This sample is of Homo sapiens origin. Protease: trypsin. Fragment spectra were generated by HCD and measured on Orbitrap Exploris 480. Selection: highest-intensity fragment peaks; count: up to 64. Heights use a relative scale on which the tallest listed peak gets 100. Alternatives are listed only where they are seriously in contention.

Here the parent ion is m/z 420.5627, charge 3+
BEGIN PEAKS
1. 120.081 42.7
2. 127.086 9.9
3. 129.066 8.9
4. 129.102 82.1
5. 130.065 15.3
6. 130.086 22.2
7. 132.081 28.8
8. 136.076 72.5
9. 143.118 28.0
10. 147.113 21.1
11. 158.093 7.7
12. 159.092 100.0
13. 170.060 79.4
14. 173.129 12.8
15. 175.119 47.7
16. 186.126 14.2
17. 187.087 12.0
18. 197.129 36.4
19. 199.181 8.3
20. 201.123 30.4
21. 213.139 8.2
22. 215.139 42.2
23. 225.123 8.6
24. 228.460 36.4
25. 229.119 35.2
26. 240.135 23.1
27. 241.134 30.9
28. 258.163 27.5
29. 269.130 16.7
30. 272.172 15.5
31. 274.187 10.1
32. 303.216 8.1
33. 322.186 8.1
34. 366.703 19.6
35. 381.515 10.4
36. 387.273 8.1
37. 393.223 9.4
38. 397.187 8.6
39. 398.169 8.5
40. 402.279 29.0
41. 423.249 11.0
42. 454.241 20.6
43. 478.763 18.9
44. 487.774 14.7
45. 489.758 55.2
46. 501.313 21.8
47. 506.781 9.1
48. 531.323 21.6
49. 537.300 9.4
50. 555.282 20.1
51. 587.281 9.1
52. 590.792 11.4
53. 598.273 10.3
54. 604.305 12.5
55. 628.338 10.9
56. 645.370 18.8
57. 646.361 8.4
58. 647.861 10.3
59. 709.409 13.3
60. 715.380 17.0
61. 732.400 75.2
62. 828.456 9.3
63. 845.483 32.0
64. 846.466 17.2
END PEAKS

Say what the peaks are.
* 147.113 = y1
* 303.216 = y2
* 402.279 = y3
* 531.323 = y4
* 645.370 = y5
* 732.400 = y6
* 366.703 = y6^2+
* 845.483 = y7
* 423.249 = y7^2+
* 487.774 = y8^2+
* 537.300 = y9^2+
* 129.102 = y1-H2O
* 130.086 = y1-NH3
* 628.338 = y5-NH3
* 715.380 = y6-NH3
* 828.456 = y7-NH3
* 478.763 = y8-H2O^2+
* 397.187 = b3-H2O
* 258.163 = a2
* 159.092 = W immonium

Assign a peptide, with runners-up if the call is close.
WVEISNEVRK
Certainty: high
Alternatives: none found